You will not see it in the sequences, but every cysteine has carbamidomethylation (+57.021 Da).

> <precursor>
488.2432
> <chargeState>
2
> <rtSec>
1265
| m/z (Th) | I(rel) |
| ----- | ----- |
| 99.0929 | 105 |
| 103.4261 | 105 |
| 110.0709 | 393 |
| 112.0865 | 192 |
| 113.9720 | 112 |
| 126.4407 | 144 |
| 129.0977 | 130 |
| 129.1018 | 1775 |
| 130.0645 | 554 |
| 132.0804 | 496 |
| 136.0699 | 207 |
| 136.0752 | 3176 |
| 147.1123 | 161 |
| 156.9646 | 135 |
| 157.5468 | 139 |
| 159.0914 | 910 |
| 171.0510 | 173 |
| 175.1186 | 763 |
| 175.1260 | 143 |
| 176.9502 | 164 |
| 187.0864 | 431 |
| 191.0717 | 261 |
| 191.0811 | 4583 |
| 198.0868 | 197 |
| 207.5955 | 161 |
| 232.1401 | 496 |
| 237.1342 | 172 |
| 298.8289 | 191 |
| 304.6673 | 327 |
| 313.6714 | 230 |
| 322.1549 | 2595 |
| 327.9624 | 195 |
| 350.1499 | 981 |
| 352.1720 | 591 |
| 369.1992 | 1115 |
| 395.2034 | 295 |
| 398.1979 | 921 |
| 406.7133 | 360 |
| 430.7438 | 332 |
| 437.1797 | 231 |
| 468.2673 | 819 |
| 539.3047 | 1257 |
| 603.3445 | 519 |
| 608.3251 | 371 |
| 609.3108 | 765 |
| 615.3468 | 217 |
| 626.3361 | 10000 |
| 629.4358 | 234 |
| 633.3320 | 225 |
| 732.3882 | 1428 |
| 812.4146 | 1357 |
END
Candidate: YWSAVHGR
Certainty: 99%
Other possibilities: none
PTMs: none
Monoisotopic mass: 974.4722 Da
Error: -0.4 ppm
Share of listed intensity explained: 68%
Bonds covered: 7 of 7
Protein: Peptidase family M4, thermolysin (Fjoh_0886, A5FLJ5)
Protein's organism: Flavobacterium johnsoniae
Precursor neutral mass: 974.472 Da
Termini: one end was not made by the enzyme
Order taken from the database: none
Ion assignments: {"y(1) +R": 175.1186, "y(2) +G": 232.1401, "y(3) +H": 369.1992, "y(4) +V": 468.2673, "y(5) +A": 539.3047, "y(6) +S": 626.3361, "y(6)++": 313.6714, "y(7) +W": 812.4146, "y(7)++": 406.7133, "b(2) +YW": 350.1499, "b(3) +S": 437.1797, "y(3)-NH3": 352.1720, "y(6)-H2O": 608.3251, "y(6)-NH3": 609.3108, "y(6)-H2O++": 304.6673, "y(7)-NH3++": 398.1979, "a(2)": 322.1549, "VH internal": 237.1342, "SAVH internal": 395.2034, "imm. H": 110.0709, "imm. R-NH3": 112.0865, "imm. Y": 136.0752, "imm. W": 159.0914}

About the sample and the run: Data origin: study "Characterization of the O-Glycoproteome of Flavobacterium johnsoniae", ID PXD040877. The analysed material came from Flavobacterium johnsoniae UW101. Sample conditions: strain: UW101; extract: SDS-PAGE gel bands, trypsin digest. Digestion: trypsin. Acquisition instrument: Orbitrap Fusion Lumos.